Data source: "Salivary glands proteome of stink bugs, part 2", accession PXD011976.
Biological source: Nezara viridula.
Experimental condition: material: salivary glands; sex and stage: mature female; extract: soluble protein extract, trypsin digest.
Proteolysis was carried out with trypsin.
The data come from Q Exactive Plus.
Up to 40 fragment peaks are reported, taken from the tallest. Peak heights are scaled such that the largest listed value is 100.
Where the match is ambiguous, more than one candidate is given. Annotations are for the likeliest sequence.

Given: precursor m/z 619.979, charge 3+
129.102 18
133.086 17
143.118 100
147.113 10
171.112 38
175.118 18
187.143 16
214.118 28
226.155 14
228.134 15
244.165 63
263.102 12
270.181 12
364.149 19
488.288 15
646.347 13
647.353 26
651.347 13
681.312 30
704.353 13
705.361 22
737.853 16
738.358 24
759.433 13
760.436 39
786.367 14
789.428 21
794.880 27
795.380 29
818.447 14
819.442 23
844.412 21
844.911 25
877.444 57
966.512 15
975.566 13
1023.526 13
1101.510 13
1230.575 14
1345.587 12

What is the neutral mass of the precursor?
1856.915 Da, obtained as 3 × (m/z − 1.00728).

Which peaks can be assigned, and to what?
- y1-H2O+, 129.102
- a2+, 143.118
- y1+, 147.113
- b2+, 171.112
- int VN, 214.118
- y2-H2O+, 226.155
- int NL, 228.134
- y2+, 244.165
- b3+, 270.181
- y4+, 488.288
- y5+, 651.347
- y11++, 681.312
- y12++, 737.853
- y12++ iso1, 738.358
- y13-NH3++, 786.367
- y13++, 794.880
- y13++ iso1, 795.380
- y7+, 877.444
- y10+, 1230.575

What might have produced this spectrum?
GIVNLMESHPEYPFPK
Est. probability: 99%
Other candidates: n/a

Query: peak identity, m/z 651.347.
The peak at m/z 651.347 is the ion y5+, which here means the last 5 residues (YPFPK), charge 1+.

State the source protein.
NADP-dependent oxidoreductase domain-containing protein (NEZAVI_LOCUS1990, A0A9P0GWY0), residues 353 to 368.

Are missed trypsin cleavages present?
Missed cleavages: none.